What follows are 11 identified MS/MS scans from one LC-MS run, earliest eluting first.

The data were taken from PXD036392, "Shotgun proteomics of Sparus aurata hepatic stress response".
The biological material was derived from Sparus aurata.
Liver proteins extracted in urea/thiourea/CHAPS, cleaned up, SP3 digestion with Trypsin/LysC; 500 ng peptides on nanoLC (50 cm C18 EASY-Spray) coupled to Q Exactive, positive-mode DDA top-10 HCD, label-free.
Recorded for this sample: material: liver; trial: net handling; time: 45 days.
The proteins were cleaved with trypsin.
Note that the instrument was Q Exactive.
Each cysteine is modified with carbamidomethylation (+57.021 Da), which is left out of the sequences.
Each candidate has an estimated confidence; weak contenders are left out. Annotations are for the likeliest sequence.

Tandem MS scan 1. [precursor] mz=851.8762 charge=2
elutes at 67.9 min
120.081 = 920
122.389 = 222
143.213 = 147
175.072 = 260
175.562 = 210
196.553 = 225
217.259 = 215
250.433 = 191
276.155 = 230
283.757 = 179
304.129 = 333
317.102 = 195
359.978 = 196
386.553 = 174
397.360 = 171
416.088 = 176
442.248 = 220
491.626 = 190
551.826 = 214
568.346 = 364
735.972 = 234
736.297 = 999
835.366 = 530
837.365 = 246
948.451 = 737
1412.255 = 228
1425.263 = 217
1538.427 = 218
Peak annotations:
| m/z | ion |
|---|---|
| 120.081 | F immonium |
| 175.072 | b(2)+ |
| 276.155 | y(2)+ |
| 304.129 | b(3)-H2O+ |
| 736.297 | y(6)+ |
| 835.366 | y(7)+ |
| 948.451 | y(8)+ |
Leading candidate: SSFSSCVLVSEEDEK
Probability correct: 0.90
Error: -1.5 ppm
Intensity explained: 47%

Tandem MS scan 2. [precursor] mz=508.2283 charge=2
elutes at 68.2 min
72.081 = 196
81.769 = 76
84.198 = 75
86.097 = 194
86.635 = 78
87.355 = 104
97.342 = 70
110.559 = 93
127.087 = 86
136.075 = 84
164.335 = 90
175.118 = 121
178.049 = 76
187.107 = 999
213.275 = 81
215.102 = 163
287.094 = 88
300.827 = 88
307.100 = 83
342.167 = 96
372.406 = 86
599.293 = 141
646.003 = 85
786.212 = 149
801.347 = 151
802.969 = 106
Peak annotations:
| m/z | ion |
|---|---|
| 72.081 | V immonium |
| 136.075 | Y immonium |
| 175.118 | y(1)+ |
| 187.107 | a(2)+ |
| 215.102 | b(2)+ |
| 599.293 | y(4)+ |
| 801.347 | y(6)+ |
Leading candidate: DVSDYFNR
Probability correct: 0.90
Error: +1.4 ppm
Intensity explained: 51%

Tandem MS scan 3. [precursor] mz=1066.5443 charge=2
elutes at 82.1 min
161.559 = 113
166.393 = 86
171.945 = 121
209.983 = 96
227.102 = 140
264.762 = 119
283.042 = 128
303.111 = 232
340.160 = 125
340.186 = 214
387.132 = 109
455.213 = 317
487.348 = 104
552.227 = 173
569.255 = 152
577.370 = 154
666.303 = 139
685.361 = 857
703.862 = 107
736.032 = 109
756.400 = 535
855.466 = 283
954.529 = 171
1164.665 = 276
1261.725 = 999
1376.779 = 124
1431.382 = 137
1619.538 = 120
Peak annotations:
| m/z | ion |
|---|---|
| 227.102 | int PE |
| 303.111 | b(3)+ |
| 340.160 | int PNQ |
| 340.186 | int PEL |
| 387.132 | int CPE |
| 455.213 | int PELD |
| 569.255 | int PELDN |
| 577.370 | int PPLVVA |
| 666.303 | int PELDNP |
| 685.361 | y(6)+ |
| 756.400 | y(7)+ |
| 855.466 | y(8)+ |
| 954.529 | y(9)+ |
| 1164.665 | y(11)+ |
| 1261.725 | y(12)+ |
Leading candidate: AACPELDNPPLVVAPNQQAK
Probability correct: 0.90
Error: +0.4 ppm
Intensity explained: 75%

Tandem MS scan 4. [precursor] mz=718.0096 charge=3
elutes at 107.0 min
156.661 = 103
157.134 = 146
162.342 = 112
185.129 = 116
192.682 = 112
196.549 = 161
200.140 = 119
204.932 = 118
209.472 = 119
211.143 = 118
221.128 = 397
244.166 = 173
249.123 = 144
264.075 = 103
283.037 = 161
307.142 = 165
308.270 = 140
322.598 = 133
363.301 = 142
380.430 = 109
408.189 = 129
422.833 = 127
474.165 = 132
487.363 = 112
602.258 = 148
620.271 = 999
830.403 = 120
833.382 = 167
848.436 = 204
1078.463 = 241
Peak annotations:
| m/z | ion |
|---|---|
| 221.128 | a(2)+ |
| 249.123 | b(2)+ |
| 307.142 | y(2)+ |
| 408.189 | y(3)+ |
| 474.165 | int PDTC |
| 602.258 | y(5)-H2O+ |
| 620.271 | y(5)+ |
| 830.403 | b(8)-NH3+ |
| 833.382 | y(7)+ |
| 1078.463 | y(9)+ |
Leading candidate: TFGNTNLVNLNMNVPDTCK
Probability correct: 0.90
Error: -0.9 ppm
Intensity explained: 50%

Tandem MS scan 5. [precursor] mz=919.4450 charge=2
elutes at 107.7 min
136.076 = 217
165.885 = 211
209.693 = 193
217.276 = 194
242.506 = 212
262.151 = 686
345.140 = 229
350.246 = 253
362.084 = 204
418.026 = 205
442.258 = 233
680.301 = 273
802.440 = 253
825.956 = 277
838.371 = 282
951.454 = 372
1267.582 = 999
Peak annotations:
| m/z | ion |
|---|---|
| 262.151 | y(2)+ |
| 345.140 | int TEN |
| 680.301 | y(6)+ |
| 838.371 | y(8)+ |
| 951.454 | y(9)+ |
| 1267.582 | y(12)+ |
Leading candidate: ITENIGCVLTGMTADSR
Probability correct: 0.90
Error: +2.4 ppm
Intensity explained: 54%

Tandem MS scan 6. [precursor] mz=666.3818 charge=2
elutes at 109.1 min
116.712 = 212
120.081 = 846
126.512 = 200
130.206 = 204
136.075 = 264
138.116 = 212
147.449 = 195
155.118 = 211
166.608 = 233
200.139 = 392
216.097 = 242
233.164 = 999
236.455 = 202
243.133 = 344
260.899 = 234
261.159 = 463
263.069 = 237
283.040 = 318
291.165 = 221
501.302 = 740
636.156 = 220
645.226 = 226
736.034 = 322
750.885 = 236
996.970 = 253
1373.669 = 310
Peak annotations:
| m/z | ion |
|---|---|
| 120.081 | F immonium |
| 233.164 | a(2)+ |
| 261.159 | b(2)+ |
| 291.165 | y(3)+ |
| 501.302 | y(5)+ |
Leading candidate: LFLETNLPLSGK
Probability correct: 0.90
Error: -0.5 ppm
Intensity explained: 38%

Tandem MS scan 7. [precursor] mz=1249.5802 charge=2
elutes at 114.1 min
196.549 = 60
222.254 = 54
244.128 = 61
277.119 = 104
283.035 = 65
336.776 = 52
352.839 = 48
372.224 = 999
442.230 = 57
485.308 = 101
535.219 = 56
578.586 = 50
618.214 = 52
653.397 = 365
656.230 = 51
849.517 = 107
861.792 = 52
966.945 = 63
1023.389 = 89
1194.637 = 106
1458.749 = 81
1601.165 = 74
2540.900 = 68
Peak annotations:
| m/z | ion |
|---|---|
| 277.119 | int FE |
| 372.224 | y(4)+ |
| 485.308 | y(5)+ |
| 535.219 | b(4)-NH3+ |
| 653.397 | y(7)+ |
| 849.517 | y(9)+ |
| 1023.389 | b(8)-NH3+ |
| 1194.637 | y(12)+ |
| 1458.749 | y(14)+ |
Leading candidate: QFFEENNMTYSEEPVPAIPGAK
Probability correct: 0.90
Error: -0.5 ppm
Intensity explained: 71%

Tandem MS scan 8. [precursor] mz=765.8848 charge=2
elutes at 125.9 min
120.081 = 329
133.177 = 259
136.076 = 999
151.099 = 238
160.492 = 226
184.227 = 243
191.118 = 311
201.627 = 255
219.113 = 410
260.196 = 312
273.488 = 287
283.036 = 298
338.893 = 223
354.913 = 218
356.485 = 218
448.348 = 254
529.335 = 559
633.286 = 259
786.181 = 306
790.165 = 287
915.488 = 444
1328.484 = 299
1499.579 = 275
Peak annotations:
| m/z | ion |
|---|---|
| 120.081 | F immonium |
| 136.076 | Y immonium |
| 191.118 | a(2)+ |
| 219.113 | b(2)+ |
| 260.196 | y(2)+ |
| 529.335 | y(5)+ |
| 915.488 | y(8)+ |
Leading candidate: AFYSFWAEPATIK
Probability correct: 0.90
Error: -0.3 ppm
Intensity explained: 45%

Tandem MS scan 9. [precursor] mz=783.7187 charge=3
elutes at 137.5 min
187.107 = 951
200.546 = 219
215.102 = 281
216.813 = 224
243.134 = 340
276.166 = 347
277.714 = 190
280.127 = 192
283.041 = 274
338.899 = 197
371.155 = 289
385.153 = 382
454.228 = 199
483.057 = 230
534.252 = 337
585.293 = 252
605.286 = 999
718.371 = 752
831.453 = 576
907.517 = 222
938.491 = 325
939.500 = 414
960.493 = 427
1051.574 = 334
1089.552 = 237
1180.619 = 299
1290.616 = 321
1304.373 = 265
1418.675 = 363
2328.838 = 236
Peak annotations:
| m/z | ion |
|---|---|
| 187.107 | a(2)+ |
| 215.102 | b(2)+ |
| 243.134 | int EL |
| 276.166 | y(2)+ |
| 371.155 | b(4)-H2O+ |
| 534.252 | y(4)+ |
| 585.293 | b(6)-H2O+ |
| 605.286 | y(5)+ |
| 718.371 | y(6)+ |
| 831.453 | y(7)+ |
| 960.493 | y(8)+ |
| 1290.616 | y(11)+ |
| 1418.675 | y(12)+ |
Leading candidate: DVSSLTSQLQDSQELLAEETR
Probability correct: 0.90
Error: -0.0 ppm
Intensity explained: 58%

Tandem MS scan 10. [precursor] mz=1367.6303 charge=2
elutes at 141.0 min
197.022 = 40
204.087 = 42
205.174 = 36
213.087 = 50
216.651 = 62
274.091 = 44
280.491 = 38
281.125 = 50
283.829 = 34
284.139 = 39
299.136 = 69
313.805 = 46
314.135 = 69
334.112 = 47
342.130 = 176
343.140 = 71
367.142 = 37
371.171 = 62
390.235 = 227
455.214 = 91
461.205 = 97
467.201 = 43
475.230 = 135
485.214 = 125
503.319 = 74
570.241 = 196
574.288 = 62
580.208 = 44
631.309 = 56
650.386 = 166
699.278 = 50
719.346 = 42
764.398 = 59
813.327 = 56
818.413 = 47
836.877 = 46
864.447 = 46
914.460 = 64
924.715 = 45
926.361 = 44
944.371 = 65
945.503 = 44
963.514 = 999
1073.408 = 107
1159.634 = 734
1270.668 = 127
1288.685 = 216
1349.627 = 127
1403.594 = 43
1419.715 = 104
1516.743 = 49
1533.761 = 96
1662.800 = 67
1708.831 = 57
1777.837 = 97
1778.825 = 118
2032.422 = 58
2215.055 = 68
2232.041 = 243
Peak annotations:
| m/z | ion |
|---|---|
| 213.087 | int PD |
| 284.139 | int WP |
| 299.136 | b(4)-H2O+ |
| 314.135 | int PSE |
| 342.130 | int PDE |
| 371.171 | int SWP |
| 390.235 | y(4)+ |
| 455.214 | int PDEL |
| 461.205 | int PSEF |
| 485.214 | b(5)-H2O+ |
| 503.319 | y(5)+ |
| 570.241 | int PDELD |
| 574.288 | int PSEFI |
| 631.309 | int PSEFIG |
| 650.386 | y(6)+ |
| 699.278 | int PDELDE |
| 945.503 | y(9)-H2O+ |
| 963.514 | y(9)+ |
| 1159.634 | y(11)+ |
| 1270.668 | y(12)-H2O+ |
| 1288.685 | y(12)+ |
| 1419.715 | y(13)+ |
| 1516.743 | y(14)-NH3+ |
| 1533.761 | y(14)+ |
| 1662.800 | y(15)+ |
| 1777.837 | y(16)+ |
| 1778.825 | y(16)+ isotope |
| 2232.041 | y(20)+ |
Leading candidate: AASSWPDELDENMEPVPSEFIGSVK
Probability correct: 0.90
Error: -0.7 ppm
Intensity explained: 72%

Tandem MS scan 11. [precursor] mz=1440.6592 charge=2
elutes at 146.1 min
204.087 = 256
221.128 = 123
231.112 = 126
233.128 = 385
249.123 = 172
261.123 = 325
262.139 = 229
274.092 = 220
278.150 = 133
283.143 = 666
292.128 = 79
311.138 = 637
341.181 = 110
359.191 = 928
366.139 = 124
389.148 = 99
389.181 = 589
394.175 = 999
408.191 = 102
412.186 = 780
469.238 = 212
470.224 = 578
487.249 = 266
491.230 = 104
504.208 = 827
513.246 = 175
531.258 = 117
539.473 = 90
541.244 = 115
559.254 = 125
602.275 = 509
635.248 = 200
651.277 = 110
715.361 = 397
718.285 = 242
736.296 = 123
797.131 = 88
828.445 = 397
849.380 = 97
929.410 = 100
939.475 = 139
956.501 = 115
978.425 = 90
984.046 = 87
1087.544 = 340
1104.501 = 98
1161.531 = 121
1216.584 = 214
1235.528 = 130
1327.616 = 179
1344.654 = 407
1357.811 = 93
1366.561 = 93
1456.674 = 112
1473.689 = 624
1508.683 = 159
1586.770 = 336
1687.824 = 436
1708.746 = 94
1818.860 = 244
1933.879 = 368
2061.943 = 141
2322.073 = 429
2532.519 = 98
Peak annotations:
| m/z | ion |
|---|---|
| 221.128 | int FT-CO |
| 231.112 | int FT-H2O |
| 233.128 | int PY-CO |
| 249.123 | int FT |
| 261.123 | int PY |
| 262.139 | y(2)+ |
| 283.143 | a(2)+ |
| 292.128 | int YQ |
| 311.138 | b(2)+ |
| 341.181 | y(3)-H2O+ |
| 359.191 | y(3)+ |
| 389.148 | int QEM |
| 389.181 | int PYQ |
| 394.175 | b(3)-H2O+ |
| 408.191 | int FPY |
| 412.186 | b(3)+ |
| 469.238 | y(4)-H2O+ |
| 470.224 | y(4)-NH3+ |
| 487.249 | y(4)+ |
| 504.208 | int PYQD |
| 531.258 | a(4)+ |
| 541.244 | b(4)-H2O+ |
| 559.254 | b(4)+ |
| 602.275 | y(5)+ |
| 635.248 | int PYQDM |
| 715.361 | y(6)+ |
| 736.296 | int PYQDMT |
| 828.445 | y(7)+ |
| 929.410 | b(7)-H2O+ |
| 939.475 | y(8)-NH3+ |
| 956.501 | y(8)+ |
| 1087.544 | y(9)+ |
| 1104.501 | y(18)-NH3++ |
| 1161.531 | y(19)++ |
| 1216.584 | y(10)+ |
| 1327.616 | y(11)-NH3+ |
| 1344.654 | y(11)+ |
| 1473.689 | y(12)+ |
| 1586.770 | y(13)+ |
| 1687.824 | y(14)+ |
| 1818.860 | y(15)+ |
| 1933.879 | y(16)+ |
| 2061.943 | y(17)+ |
| 2322.073 | y(19)+ |
Leading candidate: YFTFPYQDMTLEQEMQLLDQPDK
Probability correct: 0.99
Error: +0.2 ppm
Intensity explained: 85%